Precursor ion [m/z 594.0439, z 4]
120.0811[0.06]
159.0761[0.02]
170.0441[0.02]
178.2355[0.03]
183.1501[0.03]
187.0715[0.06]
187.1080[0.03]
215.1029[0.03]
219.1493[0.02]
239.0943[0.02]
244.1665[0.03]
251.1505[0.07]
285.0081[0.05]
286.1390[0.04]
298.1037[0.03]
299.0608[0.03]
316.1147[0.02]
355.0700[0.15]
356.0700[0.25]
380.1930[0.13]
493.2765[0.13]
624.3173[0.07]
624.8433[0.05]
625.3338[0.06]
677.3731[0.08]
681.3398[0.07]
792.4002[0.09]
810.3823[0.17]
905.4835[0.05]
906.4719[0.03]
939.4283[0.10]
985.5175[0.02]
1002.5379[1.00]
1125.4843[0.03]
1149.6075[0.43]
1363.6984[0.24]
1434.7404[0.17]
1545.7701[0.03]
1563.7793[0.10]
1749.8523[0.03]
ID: LHELMGEEADVFPIDNRYPK
Est. probability: 99%
Chemical formula: C106H161N27O33S
Theoretical neutral mass: 2372.1471 Da
Mass error: -0.2 ppm
Share of listed intensity explained: 83%
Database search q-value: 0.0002
Source protein: Myosin heavy chain 95F isoform X1 (LOC113500466, A0A7E5W9C5)
Residues: 22-41
Precursor neutral mass: 2372.146 Da
Stretches of unproven order: L1-H2, N16-Y18, P19-K20
Assignments: 244.1665 y2; 677.3731 y5; 792.4002 y6; 905.4835 y7; 1002.5379 y8; 1149.6075 y9; 624.8433 y10^2; 1363.6984 y11; 1434.7404 y12; 1563.7793 y13; 1749.8523 y15; 251.1505 b2; 380.1930 b3; 493.2765 b4; 624.3173 b5; 681.3398 b6; 810.3823 b7; 939.4283 b8; 1125.4843 b10; 985.5175 y8-17; 1545.7701 y13-18; 159.0761 int GE-28; 187.0715 int GE; 187.1080 int DV-28; 215.1029 int DV; 286.1390 int ADV; 298.1037 int GEE-18; 316.1147 int GEE; 120.0811 Imm-F

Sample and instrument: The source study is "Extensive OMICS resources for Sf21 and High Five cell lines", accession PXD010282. Species in the dataset: Spodoptera frugiperda and Trichoplusia ni. Conditions of this sample: strain: High Five; material: cells; extract: tryptic peptides, high pH reversed-phase prefractionated; method: MaxQuant Andromeda peak list, HCD FTMS. The digesting enzyme was trypsin. Processing: isotope clusters collapsed and converted to charge 1; other peaks left as measured.